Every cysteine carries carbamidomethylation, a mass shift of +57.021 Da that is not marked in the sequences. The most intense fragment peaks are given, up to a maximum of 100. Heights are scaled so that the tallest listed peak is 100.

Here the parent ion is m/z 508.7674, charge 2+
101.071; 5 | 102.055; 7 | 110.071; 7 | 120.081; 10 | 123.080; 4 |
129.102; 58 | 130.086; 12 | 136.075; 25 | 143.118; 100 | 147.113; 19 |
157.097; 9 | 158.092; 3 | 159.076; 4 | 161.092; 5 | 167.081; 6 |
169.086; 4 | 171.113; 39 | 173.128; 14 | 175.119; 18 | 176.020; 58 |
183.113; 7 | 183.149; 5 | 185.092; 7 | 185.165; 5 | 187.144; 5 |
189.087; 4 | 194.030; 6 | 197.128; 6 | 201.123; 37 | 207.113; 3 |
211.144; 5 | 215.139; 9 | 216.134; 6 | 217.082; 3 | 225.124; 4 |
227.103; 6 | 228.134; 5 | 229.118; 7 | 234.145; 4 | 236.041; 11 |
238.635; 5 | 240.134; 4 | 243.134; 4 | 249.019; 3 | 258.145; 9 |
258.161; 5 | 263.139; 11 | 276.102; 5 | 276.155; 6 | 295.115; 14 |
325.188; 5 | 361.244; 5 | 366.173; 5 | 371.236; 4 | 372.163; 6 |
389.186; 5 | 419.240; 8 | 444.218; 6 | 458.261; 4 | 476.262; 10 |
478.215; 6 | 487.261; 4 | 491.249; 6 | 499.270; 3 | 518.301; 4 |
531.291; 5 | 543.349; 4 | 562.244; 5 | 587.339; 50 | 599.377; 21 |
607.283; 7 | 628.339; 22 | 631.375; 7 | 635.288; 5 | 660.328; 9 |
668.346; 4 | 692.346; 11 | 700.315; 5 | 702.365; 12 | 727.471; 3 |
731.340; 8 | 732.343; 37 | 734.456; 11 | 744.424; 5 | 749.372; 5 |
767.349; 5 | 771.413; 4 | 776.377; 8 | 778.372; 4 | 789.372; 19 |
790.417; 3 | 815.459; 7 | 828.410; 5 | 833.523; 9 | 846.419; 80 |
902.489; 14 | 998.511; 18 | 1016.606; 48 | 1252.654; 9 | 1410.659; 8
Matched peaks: 147.113 = y1 | 276.155 = y2 | 478.215 = y4 | 692.346 = y6 | 902.489 = y8 | 325.188 = b3 | 129.102 = y1-H2O | 130.086 = y1-NH3 | 258.145 = y2-H2O | 102.055 = immonium E
Putative peptide: NPITLSDEK
Assignment confidence: 90%
Mods: none
Intensity explained: 12%
Bonds covered: 5 of 8
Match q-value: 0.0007
Neutral mass: 1015.520 Da
Order not fixed by the main ion series: P2-I3, T4-L5, S6-D7

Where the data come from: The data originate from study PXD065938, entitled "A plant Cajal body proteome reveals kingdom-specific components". Sampled organism(s): Nicotiana benthamiana. Sample details: material: leaf nuclear fractions and isolated Cajal bodies; extract: fluorescence-activated sorted nuclei and particles, crosslink reversed; method: label-free, Orbitrap Exploris 480, top20 HCD; pooled peak list. The proteins had been digested by trypsin. Peaks come from MaxQuant's processed lists, in which most multiply charged fragments are given as 1+.